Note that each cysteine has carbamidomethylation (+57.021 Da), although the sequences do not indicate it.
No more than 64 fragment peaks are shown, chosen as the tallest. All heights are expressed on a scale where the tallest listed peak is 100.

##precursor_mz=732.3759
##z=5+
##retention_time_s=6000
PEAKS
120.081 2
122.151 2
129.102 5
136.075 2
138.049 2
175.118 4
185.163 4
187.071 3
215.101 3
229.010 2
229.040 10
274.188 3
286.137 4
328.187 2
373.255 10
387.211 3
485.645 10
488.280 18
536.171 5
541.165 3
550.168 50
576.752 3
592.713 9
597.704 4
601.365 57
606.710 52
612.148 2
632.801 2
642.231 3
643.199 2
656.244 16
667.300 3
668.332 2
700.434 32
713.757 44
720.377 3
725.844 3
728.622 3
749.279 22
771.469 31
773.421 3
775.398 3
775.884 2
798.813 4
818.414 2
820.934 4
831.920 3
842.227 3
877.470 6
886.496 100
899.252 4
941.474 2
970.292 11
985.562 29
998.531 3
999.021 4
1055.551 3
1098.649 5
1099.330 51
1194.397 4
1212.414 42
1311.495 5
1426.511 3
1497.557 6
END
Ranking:
1. KRMPCAEDYLSVVLNQLCVLHEKTPVSDRVT (60%)
Fragment annotation:
ion	m/z
y7	773.42
y7(2+)	387.21
y14(2+)	820.93
y15(2+)	877.47
y17(2+)	998.53
b10(2+)	632.80
b12(2+)	725.84
b13(2+)	775.40
b14(2+)	831.92
b11-H2O(2+)	667.30
Y immonium	136.08

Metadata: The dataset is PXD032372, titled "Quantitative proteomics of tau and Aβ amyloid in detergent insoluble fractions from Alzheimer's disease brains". Origin (species): Homo sapiens. Sample conditions: material: frontal cortex; clinical group: Alzheimer's disease. Peptides were generated by digestion with Lys-N. Fragment spectra were generated by HCD and measured on Orbitrap Eclipse.